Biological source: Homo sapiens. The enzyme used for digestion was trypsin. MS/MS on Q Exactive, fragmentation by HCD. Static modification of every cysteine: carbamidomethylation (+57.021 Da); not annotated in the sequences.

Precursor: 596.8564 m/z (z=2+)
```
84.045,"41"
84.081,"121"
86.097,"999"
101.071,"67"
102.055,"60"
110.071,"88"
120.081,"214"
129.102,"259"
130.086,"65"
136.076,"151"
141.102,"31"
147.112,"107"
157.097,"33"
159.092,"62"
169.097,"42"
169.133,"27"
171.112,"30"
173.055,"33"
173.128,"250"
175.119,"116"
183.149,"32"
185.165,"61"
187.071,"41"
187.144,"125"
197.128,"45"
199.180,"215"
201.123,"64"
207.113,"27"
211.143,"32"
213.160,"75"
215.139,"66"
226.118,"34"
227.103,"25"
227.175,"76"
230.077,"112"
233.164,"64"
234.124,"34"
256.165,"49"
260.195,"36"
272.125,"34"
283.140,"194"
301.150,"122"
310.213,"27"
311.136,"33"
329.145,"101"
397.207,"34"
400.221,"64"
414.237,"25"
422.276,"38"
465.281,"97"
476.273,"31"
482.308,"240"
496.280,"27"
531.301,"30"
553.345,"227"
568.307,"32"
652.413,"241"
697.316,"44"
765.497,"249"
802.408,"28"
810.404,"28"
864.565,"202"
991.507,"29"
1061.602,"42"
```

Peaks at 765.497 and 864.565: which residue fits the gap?
The gap equals 99.068 and corresponds to valine (V), which has a residue mass of 99.068.

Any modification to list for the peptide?
No modifications to list.

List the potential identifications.
GDGVVLVAPPLR
P(correct): 0.99

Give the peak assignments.
86.097 [imm(L/I)]; 129.102 [internal-GV-28]; 141.102 [internal-AP-28]; 157.097 [internal-GV]; 169.097 [internal-AP]; 171.112 [internal-VA]; 173.055 [b2]; 175.119 [y1]; 183.149 [internal-PL-28]; 185.165 [internal-VL-28]; 211.143 [internal-PL]; 213.160 [internal-VL]; 230.077 [b3]; 256.165 [internal-GVV]; 272.125 [internal-DGV]; 301.150 [a4]; 311.136 [b4-18]; 329.145 [b4]; 465.281 [y4-17]; 482.308 [y4]; 553.345 [y5]; 652.413 [y6]; 765.497 [y7]; 864.565 [y8]